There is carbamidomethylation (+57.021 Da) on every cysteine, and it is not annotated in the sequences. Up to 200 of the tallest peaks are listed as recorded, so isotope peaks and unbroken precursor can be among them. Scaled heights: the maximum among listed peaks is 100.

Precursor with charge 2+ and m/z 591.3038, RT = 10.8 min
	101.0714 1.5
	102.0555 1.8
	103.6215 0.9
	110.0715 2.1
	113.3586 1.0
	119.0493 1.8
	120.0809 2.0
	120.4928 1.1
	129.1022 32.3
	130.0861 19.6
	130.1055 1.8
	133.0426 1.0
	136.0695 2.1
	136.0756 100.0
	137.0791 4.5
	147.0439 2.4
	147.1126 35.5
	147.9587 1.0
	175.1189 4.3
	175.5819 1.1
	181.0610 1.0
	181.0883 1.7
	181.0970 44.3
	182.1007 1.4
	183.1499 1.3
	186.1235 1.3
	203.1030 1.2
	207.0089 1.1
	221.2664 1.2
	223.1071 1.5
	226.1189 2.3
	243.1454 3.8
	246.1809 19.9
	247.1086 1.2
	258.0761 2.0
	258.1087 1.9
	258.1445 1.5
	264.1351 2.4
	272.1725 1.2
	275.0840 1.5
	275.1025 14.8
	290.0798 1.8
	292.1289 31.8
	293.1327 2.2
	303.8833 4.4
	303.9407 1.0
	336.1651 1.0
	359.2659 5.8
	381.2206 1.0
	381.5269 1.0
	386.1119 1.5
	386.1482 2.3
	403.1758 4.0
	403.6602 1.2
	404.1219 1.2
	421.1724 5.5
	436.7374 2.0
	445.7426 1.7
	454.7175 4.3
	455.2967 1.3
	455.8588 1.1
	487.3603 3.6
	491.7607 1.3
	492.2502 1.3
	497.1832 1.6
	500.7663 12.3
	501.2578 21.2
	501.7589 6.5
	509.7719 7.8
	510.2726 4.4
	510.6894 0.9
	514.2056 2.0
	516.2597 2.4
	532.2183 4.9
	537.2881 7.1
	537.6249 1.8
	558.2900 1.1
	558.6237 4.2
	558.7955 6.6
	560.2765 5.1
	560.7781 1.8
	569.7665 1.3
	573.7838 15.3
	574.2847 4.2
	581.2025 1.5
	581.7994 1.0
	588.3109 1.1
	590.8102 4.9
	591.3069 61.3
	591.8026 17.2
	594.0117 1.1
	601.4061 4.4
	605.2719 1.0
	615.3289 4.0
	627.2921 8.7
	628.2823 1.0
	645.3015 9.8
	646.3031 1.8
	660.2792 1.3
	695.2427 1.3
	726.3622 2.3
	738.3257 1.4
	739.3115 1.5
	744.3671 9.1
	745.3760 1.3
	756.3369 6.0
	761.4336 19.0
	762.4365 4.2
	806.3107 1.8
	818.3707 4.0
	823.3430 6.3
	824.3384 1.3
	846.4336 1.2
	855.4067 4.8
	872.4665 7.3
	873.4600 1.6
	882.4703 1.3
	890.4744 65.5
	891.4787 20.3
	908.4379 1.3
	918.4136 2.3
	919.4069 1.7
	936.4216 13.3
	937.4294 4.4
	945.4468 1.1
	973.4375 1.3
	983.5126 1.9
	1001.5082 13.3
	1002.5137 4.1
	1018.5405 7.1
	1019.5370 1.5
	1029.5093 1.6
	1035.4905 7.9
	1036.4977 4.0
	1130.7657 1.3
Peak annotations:
  147.1126 y1+ +K
  246.1809 y2+ +V
  359.2659 y3+ +I
  487.3603 y4+ +K
  601.4061 y5+ +N
  761.4336 y6+ +C
  381.2206 y6++
  890.4744 y7+ +E
  445.7426 y7++
  1018.5405 y8+ +Q
  509.7719 y8++
  292.1289 b2+ +YQ
  421.1724 b3+ +E
  581.2025 b4+ +C
  695.2427 b5+ +N
  823.3430 b6+ +K
  936.4216 b7+ +I
  1035.4905 b8+ +V
  129.1022 y1-H2O+
  130.0861 y1-NH3+
  872.4665 y7-H2O+
  436.7374 y7-H2O++
  1001.5082 y8-NH3+
  500.7663 y8-H2O++
  501.2578 y8-NH3++
  275.1025 b2-NH3+
  806.3107 b6-NH3+
  403.6602 b6-NH3++
  918.4136 b7-H2O+
  264.1351 a2+
  591.3069 precursor++
  243.1454 internal NK
  258.1087 internal QE
  290.0798 internal EC
  386.1119 internal ECN-H2O
  403.1758 internal CNK
  404.1219 internal ECN
  455.2967 internal NKIV
  516.2597 internal CNKI
  532.2183 internal ECNK
  101.0714 immonium Q
  102.0555 immonium E
  133.0426 immonium C(cam)
  136.0756 immonium Y
  130.1055 y1-H2O+ isotope
  137.0791 immonium Y isotope
  293.1327 b2+ isotope
  501.7589 y8-NH3++ isotope
  510.2726 y8++ isotope
  762.4365 y6+ isotope
  891.4787 y7+ isotope
  937.4294 b7+ isotope
  1002.5137 y8-NH3+ isotope
  1019.5370 y8+ isotope
  1036.4977 b8+ isotope
Leading candidate: YQECNKIVK, 99%
Modifications: only the fixed ones
Theoretical neutral mass: 1180.5910 Da
Precursor error: +1.7 ppm
Intensity explained: 71%
Backbone bonds with an ion: 8 of 8
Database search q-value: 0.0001
Source protein: Serine/threonine-protein phosphatase 5 (PPP5C, P53041)
Protein positions: 136-144
Observed mass: 1180.593 Da

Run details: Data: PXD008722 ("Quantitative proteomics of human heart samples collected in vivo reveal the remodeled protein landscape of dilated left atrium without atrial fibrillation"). The biological material was derived from Homo sapiens. The sample: material: right atrium biopsy; clinical group: mitral valve regurgitation; fraction: 6. Protein digestion was performed with trypsin. Acquired on Q Exactive with HCD.